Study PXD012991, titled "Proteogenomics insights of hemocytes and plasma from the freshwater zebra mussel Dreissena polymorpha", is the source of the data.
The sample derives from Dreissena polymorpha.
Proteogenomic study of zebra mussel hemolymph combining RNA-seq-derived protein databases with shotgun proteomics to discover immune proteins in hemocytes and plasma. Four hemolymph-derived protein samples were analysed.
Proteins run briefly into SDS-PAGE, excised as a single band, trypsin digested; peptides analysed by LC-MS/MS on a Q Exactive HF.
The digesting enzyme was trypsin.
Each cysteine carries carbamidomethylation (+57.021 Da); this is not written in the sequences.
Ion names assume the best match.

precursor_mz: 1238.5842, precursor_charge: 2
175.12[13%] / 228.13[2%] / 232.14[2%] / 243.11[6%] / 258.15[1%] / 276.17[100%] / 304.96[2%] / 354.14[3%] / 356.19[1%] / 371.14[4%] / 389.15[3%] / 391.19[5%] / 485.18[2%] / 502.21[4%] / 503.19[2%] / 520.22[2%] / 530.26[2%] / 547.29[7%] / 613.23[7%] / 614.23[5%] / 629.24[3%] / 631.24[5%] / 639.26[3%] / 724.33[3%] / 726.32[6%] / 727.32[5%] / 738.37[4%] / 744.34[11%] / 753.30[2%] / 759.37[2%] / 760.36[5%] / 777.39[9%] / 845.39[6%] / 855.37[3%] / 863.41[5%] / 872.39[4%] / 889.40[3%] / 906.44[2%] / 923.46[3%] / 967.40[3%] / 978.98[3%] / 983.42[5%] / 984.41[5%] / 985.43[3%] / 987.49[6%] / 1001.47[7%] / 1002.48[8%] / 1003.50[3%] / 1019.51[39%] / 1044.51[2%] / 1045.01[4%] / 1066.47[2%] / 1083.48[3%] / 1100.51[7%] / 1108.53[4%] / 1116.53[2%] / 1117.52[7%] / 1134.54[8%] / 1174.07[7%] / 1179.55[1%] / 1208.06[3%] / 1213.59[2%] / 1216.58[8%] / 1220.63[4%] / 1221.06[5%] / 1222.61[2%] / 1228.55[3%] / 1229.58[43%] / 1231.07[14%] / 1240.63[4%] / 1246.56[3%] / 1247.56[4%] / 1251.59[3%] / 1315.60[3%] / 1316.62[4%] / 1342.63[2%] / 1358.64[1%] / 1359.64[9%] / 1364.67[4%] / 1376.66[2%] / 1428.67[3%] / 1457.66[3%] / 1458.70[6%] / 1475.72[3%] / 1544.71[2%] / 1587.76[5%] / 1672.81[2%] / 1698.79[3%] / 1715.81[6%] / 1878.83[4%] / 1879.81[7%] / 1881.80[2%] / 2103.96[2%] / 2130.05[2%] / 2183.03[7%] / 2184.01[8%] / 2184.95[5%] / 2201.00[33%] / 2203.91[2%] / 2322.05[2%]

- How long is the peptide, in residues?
  Residues: 20.

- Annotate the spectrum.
  175.12  y1
243.11  int(QN)
258.15  y2-H2O
276.17  y2
356.19  int(NQL)
371.14  b3-H2O
389.15  b3
391.19  y3
485.18  b4-H2O
503.19  b4
530.26  y4-NH3
547.29  y4
613.23  b5-H2O
614.23  b5-NH3
631.24  b5
726.32  b6-H2O
727.32  b6-NH3
738.37  y12(2+)
744.34  b6
759.37  y6-H2O
760.36  y6-NH3
777.39  y6
855.37  b7-NH3
872.39  b7
889.40  y7-NH3
906.44  y7
923.46  y15(2+)
978.98  y16-NH3(2+)
983.42  b8-H2O
984.41  b8-NH3
987.49  y16(2+)
1002.48  y8-NH3
1019.51  y8
1044.51  y17(2+)
1045.01  y17(2+) M+1
1083.48  b9-NH3
1100.51  b9
1108.53  y18(2+)
1116.53  y9-H2O
1117.52  y9-NH3
1134.54  y9
1174.07  y19(2+)
1213.59  b10
1229.58  prec-H2O(2+)
1246.56  y10-NH3
1247.56  y10-NH3 M+1
1342.63  b11
1358.64  y11-H2O
1359.64  y11-NH3
1376.66  y11
1457.66  b12
1458.70  y12-NH3
1475.72  y12
1587.76  y13-NH3
1715.81  y14-NH3
2183.03  b18-H2O
2184.01  b18-NH3
2201.00  b18

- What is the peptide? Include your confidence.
  EMQNQLQEVLEDLETERDTR, 0.99